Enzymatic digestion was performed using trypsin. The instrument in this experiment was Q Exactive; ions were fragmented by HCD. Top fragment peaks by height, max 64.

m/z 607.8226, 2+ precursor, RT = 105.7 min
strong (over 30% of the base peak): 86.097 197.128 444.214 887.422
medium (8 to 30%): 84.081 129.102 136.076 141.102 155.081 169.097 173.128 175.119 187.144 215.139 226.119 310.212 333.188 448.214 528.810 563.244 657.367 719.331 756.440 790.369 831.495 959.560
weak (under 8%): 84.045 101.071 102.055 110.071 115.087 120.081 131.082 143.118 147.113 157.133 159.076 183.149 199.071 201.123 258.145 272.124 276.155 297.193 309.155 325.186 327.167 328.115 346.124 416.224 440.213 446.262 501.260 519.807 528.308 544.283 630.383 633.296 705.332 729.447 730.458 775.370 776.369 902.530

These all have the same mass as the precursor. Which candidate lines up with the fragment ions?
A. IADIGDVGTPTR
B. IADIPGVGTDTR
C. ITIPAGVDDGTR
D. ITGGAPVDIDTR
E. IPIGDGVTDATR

Best fit: C
b and y ions matched in the spectrum: 1 for A, 1 for B, 9 for C, 2 for D and 1 for E.

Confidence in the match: secure
Peak assignments: 86.097 = imm. L/I; 131.082 = int(GT-CO); 141.102 = int(PA-CO); 159.076 = int(GT); 169.097 = int(PA); 175.119 = y1; 187.144 = a2; 197.128 = b2-H2O; 215.139 = b2; 226.119 = int(PAG); 272.124 = int(GVD); 310.212 = b3-H2O; 325.186 = int(PAGV); 333.188 = y3; 440.213 = int(PAGVD); 444.214 = y9²⁺; 448.214 = y4; 563.244 = y5; 719.331 = y7; 790.369 = y8; 887.422 = y9